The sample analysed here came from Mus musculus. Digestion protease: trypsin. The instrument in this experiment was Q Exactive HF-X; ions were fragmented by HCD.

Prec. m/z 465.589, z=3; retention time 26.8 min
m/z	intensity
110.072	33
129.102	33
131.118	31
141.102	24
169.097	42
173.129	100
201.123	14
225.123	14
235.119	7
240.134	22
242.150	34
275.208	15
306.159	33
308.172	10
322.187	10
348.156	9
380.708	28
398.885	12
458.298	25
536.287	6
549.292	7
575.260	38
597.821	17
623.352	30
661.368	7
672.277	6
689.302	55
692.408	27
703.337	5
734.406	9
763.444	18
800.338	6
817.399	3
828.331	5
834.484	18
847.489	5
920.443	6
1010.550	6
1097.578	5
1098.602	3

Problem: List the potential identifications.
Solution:
- SIPSYLSEKDKK, probability 0.99

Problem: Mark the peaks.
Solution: 275.208 [y_2] | 734.406 [y_6] | 847.489 [y_7] | 1010.550 [y_8] | 1097.578 [y_9] | 549.292 [y_9++] | 597.821 [y_10++] | 398.885 [y_10+++] | 201.123 [b_2] | 129.102 [y_1-H2O] | 173.129 [a_2] | 348.156 [PSY internal]